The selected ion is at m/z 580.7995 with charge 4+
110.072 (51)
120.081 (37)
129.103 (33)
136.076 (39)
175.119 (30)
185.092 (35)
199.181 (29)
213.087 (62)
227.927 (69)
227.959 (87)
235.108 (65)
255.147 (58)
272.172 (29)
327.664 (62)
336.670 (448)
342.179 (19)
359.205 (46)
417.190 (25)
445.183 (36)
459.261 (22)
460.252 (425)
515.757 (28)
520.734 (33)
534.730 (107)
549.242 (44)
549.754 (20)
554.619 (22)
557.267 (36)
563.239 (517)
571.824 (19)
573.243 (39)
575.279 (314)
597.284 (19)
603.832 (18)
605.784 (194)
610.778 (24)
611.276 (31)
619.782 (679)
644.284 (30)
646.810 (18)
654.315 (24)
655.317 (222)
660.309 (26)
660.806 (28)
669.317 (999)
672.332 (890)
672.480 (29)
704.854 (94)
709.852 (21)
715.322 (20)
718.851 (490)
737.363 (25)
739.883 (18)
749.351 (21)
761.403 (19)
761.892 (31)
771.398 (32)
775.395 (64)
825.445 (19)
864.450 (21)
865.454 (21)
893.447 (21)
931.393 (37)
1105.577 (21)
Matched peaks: 175.119 -> y1 | 272.172 -> y2 | 359.205 -> y3 | 460.252 -> y4 | 575.279 -> y5 | 672.332 -> y6 | 336.670 -> y6++ | 771.398 -> y7 | 445.183 -> b4 | 573.243 -> b5 | 644.284 -> b6 | 715.322 -> b7 | 931.393 -> b9 | 534.730 -> b10++ | 563.239 -> b11++ | 619.782 -> b12++ | 669.317 -> b13++ | 718.851 -> b14++ | 775.395 -> b15++ | 255.147 -> y2-NH3 | 342.179 -> y3-NH3 | 557.267 -> y5-H2O | 327.664 -> y6-H2O++ | 610.778 -> b12-H2O++ | 660.309 -> b13-H2O++ | 660.806 -> b13-NH3++ | 709.852 -> b14-H2O++ | 864.450 -> b17-H2O++ | 417.190 -> a4 | 185.092 -> int(SP) | 213.087 -> int(PD) | 110.072 -> immonium H | 136.076 -> immonium Y | 611.276 -> b12-H2O++ isotope
ID: SGYHQAASEHGLVVIVPDTSPR
P(correct): 0.99
Calculated monoisotopic mass: 2319.1608 Da | Error: +3.5 ppm | Explained intensity: 81% | Bond coverage: 17 of 21 | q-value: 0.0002 | Neutral mass: 2319.169 Da | Stretches of unproven order: S1-H4, S8-E9

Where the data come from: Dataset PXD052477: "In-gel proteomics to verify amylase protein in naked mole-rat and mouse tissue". Organisms in this study: Mus musculus and Heterocephalus glaber. Sample details: extract: in-gel tryptic digest. Digestion protease: trypsin. The peptide ions were fragmented by HCD; the mass spectrometer was Orbitrap Exploris 480.